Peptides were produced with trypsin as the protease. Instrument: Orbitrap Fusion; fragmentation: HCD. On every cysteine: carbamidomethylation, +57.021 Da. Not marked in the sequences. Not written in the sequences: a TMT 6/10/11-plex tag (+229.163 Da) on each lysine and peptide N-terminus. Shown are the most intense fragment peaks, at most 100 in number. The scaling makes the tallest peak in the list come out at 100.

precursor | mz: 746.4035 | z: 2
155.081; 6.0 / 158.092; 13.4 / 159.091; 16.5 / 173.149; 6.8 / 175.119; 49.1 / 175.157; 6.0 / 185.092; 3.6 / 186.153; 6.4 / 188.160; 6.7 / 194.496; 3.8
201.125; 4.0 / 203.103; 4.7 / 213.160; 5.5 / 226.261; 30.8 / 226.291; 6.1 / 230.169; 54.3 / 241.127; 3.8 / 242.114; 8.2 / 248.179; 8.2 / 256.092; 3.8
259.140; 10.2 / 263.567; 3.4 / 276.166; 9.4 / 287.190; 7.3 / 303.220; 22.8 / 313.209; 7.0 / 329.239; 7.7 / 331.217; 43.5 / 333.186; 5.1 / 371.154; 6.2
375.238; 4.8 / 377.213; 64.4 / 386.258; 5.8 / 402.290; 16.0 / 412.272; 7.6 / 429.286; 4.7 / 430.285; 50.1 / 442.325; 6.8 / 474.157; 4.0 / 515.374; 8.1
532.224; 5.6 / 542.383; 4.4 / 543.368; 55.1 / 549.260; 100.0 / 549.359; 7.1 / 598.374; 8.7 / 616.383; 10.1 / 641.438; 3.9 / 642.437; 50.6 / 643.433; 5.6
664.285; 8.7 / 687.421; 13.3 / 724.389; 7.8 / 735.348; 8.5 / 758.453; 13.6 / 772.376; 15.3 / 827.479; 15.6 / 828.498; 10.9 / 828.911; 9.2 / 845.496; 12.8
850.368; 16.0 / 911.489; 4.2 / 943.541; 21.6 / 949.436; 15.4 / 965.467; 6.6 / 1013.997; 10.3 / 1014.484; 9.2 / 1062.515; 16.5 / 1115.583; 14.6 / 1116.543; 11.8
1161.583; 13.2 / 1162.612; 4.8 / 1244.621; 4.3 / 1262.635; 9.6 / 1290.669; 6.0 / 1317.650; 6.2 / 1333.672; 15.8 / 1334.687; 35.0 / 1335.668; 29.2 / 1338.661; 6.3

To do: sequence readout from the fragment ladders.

Precursor m/z 746.4035, charge 2+, neutral mass 1490.792 Da.

Start at 19.018 (water plus a proton) and follow the y series from the C-terminus:
y1 175.119: +156.101 = R
y2 276.166: +101.047 = T
y3 377.213: +101.047 = T
y5 549.260: +172.047 = a mass that would fit D + G
y6 664.285: +115.025 = D
y7 850.368: +186.083 = W
y8 949.436: +99.068 = V
y9 1062.515: +113.079 = L/I
y10 1161.583: +99.068 = V
What remains between the final y ion and the whole peptide (MH+)? 330.22 = T with the terminal +229.16

Reading the b ions from the N-terminus, with a proton (1.007) as the start:
b1 331.217: +330.210 = T with the terminal +229.16
b2 430.285: +99.068 = V
b3 543.368: +113.083 = L/I
b4 642.437: +99.069 = V
b6 943.541: +301.104 = a mass that would fit D + W
b8 1115.583: +172.042 = a mass that would fit D + G
The last b ion falls 358.21 short of MH+ minus water, which corresponds to a gap that this step does not resolve

So far the sequence reads TVLVWD{172.042}TTR, with masses in place of the unread parts. Any L could be I.

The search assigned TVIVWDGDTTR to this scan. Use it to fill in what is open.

The gap of 172.042 is GD, calculated 172.048.
The whole peptide comes to 1490.793 Da, against 1490.792 measured.

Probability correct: 0.99
Identified fragments:
m/z 175.119: y1
m/z 276.166: y2
m/z 377.213: y3
m/z 549.260: y5
m/z 664.285: y6
m/z 850.368: y7
m/z 949.436: y8
m/z 1062.515: y9
m/z 1161.583: y10
m/z 331.217: b1
m/z 430.285: b2
m/z 543.368: b3
m/z 642.437: b4
m/z 943.541: b6
m/z 1115.583: b8
m/z 158.092: y1-NH3
m/z 259.140: y2-NH3
m/z 412.272: b2-H2O
m/z 303.220: a1
m/z 402.290: a2
m/z 515.374: a3
m/z 185.092: int(TT-H2O)
m/z 203.103: int(TT)
m/z 213.160: int(VI)
m/z 474.157: int(WDGD)
m/z 159.091: imm(W)
m/z 230.169: cleaved tag